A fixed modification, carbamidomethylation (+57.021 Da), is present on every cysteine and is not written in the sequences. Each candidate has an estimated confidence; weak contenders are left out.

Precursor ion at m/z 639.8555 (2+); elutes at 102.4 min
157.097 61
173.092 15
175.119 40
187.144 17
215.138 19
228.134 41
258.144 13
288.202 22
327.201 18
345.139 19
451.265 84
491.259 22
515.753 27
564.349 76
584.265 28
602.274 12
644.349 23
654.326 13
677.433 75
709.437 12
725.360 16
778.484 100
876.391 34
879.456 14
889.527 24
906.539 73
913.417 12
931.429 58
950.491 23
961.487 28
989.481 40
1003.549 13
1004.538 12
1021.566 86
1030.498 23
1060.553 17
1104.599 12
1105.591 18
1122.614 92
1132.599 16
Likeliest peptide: (carb)-LTDQTLIYLR
ID confidence: confident
Next best: -
Formula: C57H95N15O18
Theoretical neutral mass: 1277.6980 Da
Precursor error: -1.2 ppm
Bond coverage: 9 of 9
Explained peaks: 175.12 = y1 | 288.20 = y2 | 451.27 = y3 | 564.35 = y4 | 677.43 = y5 | 778.48 = y6 | 906.54 = y7 | 1021.57 = y8 | 1122.61 = y9 | 157.10 = b1 | 258.14 = b2 | 602.27 = b5 | 1104.60 = b9 | 1003.55 = y8-H2O | 1004.54 = y8-NH3 | 1105.59 = y9-NH3 | 584.27 = b5-H2O | 187.14 = internal TL-CO | 215.14 = internal TL | 345.14 = internal TDQ

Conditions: Sample origin: Homo sapiens. Conditions of this sample: strain: NB4; material: cells; medium: RPMI-1640; method: label-free nanoLC-MS/MS, Q Exactive, Top10 HCD. Proteins were cut into peptides with trypsin. Fragment ions were generated by HCD.